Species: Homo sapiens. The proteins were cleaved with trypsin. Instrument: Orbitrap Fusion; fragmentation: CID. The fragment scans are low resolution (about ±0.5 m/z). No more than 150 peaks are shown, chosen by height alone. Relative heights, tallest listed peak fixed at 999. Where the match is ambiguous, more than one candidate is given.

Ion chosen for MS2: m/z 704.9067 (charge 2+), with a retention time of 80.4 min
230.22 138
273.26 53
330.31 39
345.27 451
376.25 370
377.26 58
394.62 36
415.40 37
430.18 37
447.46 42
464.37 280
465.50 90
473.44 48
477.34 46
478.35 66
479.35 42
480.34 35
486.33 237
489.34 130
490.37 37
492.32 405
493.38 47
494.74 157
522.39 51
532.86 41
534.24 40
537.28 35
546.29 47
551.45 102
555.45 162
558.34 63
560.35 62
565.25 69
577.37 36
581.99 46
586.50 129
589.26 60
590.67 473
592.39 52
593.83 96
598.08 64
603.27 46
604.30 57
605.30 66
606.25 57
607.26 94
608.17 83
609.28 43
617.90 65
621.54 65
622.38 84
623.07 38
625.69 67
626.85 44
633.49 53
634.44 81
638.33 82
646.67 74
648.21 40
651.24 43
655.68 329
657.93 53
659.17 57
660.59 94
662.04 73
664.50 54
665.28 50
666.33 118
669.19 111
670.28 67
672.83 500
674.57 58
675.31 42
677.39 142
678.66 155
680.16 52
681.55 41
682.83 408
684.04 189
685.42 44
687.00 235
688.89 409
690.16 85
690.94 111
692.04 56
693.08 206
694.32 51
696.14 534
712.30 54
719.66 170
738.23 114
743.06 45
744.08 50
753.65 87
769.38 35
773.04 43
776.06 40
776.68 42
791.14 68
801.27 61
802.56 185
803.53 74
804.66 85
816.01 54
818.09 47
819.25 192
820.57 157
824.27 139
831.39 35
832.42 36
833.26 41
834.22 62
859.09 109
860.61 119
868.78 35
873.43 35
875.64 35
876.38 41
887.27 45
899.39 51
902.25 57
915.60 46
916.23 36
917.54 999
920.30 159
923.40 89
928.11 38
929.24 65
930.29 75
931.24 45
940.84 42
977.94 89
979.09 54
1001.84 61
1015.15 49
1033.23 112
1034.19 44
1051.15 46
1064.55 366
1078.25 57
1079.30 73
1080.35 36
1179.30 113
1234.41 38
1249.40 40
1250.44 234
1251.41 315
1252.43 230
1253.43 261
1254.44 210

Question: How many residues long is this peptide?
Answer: Residues: 8.

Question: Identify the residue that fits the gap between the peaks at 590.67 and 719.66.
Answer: The spacing comes out at 128.99. That corresponds to glutamate (E), residue mass 129.04.

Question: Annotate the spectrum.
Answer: y(1) 376.25, y(2) 489.34, y(3) 590.67, y(4) 719.66, y(5) 820.57, y(6) 917.54, y(7) 1064.55, b(1) 345.27, b(2) 492.32, b(3) 589.26, b(5) 819.25, b(6) 920.30, a(2) 464.37, parent-18^2 696.14, y(1) isotope 377.26, y(2) isotope 490.37, b(2) isotope 493.38

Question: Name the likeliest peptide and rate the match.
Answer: [TMT6plex]-DFPTETIK[TMT6plex]
Conf.: high, 99%

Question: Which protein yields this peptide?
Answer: Interferon-related developmental regulator 1 (IFRD1, O00458), residues 350 to 357.